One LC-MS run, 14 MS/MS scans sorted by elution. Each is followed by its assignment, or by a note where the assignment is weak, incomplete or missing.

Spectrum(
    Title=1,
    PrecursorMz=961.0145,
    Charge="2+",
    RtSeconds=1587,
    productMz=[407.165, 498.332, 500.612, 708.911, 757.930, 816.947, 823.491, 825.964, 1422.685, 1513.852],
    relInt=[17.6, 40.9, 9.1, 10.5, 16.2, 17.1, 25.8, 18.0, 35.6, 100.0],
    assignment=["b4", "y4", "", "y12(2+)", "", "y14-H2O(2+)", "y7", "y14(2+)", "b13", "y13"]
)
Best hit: GPDHPHEAQKPLDLPIR as its M+1 isotope 90%
Monoisotopic mass: 1919.0013 Da | Matched intensity: 91% | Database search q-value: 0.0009 | From protein: Large ribosomal subunit protein uL13c (RPL13, Q9SYL9) | Organism: Arabidopsis thaliana

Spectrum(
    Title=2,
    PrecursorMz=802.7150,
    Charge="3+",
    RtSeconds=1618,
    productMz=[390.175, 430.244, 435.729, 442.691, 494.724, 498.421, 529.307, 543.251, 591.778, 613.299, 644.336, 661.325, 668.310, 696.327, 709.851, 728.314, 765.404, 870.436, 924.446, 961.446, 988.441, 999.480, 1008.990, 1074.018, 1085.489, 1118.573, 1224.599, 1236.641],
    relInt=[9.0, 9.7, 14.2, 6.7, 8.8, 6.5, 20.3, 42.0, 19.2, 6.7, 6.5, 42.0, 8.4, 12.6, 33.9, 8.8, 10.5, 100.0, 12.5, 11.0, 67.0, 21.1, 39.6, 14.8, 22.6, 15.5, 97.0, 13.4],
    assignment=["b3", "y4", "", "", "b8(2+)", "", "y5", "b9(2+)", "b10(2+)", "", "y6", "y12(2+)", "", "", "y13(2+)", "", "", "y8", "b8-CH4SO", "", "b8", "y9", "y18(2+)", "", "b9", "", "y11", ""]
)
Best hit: IM(ox)EPSREEPPPQEPEDVGPTR 90%
Monoisotopic mass: 2405.1169 Da | Matched intensity: 81% | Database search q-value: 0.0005 | Peptide ends: one end was not made by the enzyme

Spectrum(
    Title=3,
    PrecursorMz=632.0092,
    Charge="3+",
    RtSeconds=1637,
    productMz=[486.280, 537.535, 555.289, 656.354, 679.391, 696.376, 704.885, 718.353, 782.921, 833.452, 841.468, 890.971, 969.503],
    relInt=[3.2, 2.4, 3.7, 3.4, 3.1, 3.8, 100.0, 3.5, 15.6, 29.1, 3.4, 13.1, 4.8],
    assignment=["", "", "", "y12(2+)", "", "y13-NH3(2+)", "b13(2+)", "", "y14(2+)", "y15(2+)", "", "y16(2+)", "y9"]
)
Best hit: LDTK(fo)PVSRPVASEPVDR 35%; alternatively LDT(fo)KPVSRPVASEPVDR 5%
These differ only in where the modification sits.

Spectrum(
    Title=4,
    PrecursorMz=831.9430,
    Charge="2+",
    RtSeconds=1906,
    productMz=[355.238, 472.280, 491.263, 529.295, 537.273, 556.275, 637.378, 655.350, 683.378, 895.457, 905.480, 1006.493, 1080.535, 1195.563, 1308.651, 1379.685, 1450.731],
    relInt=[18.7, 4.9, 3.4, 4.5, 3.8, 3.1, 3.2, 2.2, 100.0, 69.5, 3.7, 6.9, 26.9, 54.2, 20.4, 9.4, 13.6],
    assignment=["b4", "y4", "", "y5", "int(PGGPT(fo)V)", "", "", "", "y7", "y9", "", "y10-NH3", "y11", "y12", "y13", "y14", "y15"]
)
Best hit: LVAAIDGQPDPGGPT(fo)VK 85%
Monoisotopic mass: 1661.8625 Da | Matched intensity: 96% | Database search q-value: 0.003 | From protein: UPF0603 protein At1g54780, chloroplastic (At1g54780, Q9ZVL6) | Organism: Arabidopsis thaliana

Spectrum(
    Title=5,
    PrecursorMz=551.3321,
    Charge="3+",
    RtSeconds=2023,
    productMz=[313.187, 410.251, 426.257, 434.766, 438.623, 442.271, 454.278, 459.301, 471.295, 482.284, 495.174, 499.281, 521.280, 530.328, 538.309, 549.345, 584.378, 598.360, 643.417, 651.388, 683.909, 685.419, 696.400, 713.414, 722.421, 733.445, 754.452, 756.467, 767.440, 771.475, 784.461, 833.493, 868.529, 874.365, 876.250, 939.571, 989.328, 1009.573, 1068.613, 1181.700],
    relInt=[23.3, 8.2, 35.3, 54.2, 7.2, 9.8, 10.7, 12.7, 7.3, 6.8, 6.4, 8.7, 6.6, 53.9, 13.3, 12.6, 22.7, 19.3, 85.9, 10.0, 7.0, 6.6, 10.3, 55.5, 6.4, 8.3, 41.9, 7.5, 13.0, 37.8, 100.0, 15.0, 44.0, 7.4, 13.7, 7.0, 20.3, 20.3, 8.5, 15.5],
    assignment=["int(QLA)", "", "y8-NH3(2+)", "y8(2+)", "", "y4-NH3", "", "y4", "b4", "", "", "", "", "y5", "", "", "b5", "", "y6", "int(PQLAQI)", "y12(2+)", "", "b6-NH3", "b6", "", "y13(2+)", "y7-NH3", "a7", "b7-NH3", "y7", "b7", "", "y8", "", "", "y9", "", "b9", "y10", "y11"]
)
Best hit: SVVK(cam)LEAPQLAQIAK 90%
Monoisotopic mass: 1650.9669 Da | Matched intensity: 80% | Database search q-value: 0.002 | From protein: ATP synthase subunit delta, chloroplastic (ATPD, Q9SSS9) | Organism: Arabidopsis thaliana

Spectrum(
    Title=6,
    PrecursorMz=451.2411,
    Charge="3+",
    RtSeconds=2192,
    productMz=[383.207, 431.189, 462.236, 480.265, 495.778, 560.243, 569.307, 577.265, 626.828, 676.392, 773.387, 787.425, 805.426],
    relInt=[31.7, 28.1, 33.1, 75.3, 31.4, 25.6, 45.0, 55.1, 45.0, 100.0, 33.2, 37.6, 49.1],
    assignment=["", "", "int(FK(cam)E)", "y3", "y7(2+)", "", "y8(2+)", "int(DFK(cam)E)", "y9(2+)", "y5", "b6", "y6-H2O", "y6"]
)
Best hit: VDFK(cam)EPVWFK 75%

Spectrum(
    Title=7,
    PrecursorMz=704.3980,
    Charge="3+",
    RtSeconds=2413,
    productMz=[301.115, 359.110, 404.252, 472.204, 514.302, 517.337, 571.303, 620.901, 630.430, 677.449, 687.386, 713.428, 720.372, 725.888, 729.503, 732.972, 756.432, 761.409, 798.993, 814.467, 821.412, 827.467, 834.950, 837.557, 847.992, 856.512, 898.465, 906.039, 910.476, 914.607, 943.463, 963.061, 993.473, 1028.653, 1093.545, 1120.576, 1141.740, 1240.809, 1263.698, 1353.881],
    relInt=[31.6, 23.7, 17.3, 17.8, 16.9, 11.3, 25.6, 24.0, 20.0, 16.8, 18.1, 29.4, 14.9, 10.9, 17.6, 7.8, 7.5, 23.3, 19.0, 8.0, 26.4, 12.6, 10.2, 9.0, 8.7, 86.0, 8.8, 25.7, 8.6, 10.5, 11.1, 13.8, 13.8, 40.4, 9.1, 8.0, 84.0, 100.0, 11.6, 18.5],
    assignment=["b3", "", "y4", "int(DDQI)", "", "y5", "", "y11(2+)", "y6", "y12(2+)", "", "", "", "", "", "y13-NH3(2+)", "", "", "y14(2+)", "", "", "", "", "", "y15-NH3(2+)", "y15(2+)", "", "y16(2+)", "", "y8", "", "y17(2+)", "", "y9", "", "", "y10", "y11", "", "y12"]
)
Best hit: DANVDDQIVLNK(cam)VLLVGTK 75%

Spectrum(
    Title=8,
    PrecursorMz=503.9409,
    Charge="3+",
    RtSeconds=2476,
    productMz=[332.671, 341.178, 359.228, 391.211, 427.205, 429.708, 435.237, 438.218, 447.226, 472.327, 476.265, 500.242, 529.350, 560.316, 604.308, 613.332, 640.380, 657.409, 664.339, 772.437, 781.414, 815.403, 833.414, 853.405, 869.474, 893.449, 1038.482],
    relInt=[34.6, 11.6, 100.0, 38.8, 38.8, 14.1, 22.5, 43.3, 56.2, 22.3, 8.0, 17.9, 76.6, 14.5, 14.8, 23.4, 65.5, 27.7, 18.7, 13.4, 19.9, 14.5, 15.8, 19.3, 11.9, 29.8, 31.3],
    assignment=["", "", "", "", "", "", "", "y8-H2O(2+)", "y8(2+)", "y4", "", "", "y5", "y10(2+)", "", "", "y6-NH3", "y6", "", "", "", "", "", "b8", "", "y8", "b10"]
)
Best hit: SFGVLIPDQGIALR, carrying an aluminium ion in place of three protons (+23.958 Da) at an undetermined site 40%

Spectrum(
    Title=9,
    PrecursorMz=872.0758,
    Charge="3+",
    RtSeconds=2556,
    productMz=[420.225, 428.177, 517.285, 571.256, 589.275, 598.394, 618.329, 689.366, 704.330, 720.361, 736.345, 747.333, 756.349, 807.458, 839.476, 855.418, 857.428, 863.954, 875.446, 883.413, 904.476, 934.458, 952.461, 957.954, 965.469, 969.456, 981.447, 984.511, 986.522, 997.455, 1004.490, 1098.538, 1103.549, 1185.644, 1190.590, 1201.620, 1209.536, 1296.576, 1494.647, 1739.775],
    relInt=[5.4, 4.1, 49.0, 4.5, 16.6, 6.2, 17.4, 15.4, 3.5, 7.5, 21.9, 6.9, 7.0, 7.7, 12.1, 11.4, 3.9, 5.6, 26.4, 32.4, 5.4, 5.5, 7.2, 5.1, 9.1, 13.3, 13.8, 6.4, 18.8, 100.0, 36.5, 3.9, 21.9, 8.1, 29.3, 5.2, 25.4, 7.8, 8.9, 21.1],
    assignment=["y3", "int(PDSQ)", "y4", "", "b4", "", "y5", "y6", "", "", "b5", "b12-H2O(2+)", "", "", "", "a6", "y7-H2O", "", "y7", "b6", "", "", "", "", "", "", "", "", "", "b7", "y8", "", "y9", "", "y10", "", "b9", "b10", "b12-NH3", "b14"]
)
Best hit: RW(diox)VDFFNPDSQSVEWATPWSK 85%
Monoisotopic mass: 2613.1925 Da | Matched intensity: 75% | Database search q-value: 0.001

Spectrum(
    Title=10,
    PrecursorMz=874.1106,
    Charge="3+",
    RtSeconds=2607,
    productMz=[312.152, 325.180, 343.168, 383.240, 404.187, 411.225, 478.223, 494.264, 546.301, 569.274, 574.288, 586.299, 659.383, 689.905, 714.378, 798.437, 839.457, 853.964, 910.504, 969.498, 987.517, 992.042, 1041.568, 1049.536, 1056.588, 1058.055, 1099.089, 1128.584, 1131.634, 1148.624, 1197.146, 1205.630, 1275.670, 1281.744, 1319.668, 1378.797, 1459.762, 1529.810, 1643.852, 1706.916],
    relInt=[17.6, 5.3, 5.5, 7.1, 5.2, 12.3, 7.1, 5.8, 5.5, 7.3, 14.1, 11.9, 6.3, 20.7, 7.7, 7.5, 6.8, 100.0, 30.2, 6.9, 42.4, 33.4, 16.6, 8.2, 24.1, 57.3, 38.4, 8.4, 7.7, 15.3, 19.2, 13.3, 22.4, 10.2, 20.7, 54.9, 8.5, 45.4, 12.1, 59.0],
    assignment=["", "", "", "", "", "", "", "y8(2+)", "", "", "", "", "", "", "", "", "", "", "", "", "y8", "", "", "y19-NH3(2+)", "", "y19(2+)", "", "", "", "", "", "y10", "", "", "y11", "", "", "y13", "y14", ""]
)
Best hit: GEVGYPGGIFNPLNFAPTQEAK(cam)EK 30%

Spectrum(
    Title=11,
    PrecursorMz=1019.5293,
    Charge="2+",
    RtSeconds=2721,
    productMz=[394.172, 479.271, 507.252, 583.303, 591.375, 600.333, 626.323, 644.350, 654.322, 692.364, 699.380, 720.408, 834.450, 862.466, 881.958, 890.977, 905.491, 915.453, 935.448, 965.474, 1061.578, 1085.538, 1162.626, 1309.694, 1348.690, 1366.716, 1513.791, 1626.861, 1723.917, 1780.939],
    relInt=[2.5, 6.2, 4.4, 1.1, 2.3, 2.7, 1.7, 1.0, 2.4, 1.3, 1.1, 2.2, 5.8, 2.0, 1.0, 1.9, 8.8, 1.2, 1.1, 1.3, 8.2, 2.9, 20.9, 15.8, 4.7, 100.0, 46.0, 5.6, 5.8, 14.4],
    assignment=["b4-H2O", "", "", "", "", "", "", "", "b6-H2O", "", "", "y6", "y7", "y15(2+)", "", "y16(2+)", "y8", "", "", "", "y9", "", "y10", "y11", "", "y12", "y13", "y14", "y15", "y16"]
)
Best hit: EQGPLFGFTK(fo)ANELFVGR 90%
Monoisotopic mass: 2037.0320 Da | Matched intensity: 88% | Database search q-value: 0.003

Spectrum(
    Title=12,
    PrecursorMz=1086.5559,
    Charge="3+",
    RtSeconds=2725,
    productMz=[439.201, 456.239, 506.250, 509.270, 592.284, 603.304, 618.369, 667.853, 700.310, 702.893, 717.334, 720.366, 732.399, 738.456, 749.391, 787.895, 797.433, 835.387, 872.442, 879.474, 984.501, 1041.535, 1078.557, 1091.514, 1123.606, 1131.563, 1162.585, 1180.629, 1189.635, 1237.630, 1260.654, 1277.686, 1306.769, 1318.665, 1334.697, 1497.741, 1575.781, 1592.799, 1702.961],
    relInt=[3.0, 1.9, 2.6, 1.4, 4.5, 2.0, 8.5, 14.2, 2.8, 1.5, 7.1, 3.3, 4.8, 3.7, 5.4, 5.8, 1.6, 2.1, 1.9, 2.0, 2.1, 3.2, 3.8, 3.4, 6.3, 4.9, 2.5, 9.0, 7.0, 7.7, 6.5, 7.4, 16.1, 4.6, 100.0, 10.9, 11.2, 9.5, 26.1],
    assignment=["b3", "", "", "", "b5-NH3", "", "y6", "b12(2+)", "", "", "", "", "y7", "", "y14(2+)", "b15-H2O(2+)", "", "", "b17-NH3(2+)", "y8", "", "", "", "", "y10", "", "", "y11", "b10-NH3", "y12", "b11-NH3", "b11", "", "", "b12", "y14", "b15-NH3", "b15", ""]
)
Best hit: QYFLGLEK(cam)GLAGSGNPAYPGGPFFNPLGFGK 35%; alternatively QYFLGLE(cam)KGLAGSGNPAYPGGPFFNPLGFGK 5%
These differ only in where the modification sits.

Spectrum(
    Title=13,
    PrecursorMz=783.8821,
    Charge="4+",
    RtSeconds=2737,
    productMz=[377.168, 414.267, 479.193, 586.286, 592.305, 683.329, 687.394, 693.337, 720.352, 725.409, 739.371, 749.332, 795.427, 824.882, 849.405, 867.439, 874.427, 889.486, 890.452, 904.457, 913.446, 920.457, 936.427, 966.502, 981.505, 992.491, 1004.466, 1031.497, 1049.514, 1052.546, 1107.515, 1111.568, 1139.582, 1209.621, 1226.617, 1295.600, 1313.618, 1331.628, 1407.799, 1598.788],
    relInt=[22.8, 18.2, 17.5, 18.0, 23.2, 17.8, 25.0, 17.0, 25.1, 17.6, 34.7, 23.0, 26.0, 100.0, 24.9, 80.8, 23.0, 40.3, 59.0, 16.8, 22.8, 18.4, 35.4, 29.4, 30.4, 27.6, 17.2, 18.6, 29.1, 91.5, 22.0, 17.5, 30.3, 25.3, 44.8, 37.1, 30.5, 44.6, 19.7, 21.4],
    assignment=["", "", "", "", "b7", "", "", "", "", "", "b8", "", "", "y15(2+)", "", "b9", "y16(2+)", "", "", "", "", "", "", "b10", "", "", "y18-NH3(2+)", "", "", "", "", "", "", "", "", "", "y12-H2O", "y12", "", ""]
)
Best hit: GPSPPVGFQVAANYVAM(ox)VPSGQIFDSSLEK + an aluminium ion in place of three protons (+23.958 Da) (site open) 40%

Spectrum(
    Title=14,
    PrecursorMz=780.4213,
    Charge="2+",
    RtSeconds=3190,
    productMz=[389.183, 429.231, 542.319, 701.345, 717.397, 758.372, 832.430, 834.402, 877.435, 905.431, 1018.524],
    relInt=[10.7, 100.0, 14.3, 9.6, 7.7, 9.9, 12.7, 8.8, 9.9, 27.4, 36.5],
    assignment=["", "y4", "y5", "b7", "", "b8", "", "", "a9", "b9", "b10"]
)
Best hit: WAMLGAAGFIIPEAL 90%
Monoisotopic mass: 1558.8218 Da | Matched intensity: 84% | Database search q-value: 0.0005 | Peptide ends: one end was not made by the enzyme

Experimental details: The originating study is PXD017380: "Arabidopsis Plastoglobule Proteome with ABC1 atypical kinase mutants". Organism(s): Arabidopsis thaliana. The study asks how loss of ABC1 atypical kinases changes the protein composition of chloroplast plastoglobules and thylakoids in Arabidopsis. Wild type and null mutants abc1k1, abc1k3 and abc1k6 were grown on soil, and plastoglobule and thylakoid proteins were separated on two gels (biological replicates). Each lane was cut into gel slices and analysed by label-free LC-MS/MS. Conditions of this sample: strain: Col-0; time: 2.5 weeks growth; medium: soil, 16 hour photoperiod. Digestion: trypsin. The experiment used Q Exactive as its mass spectrometer.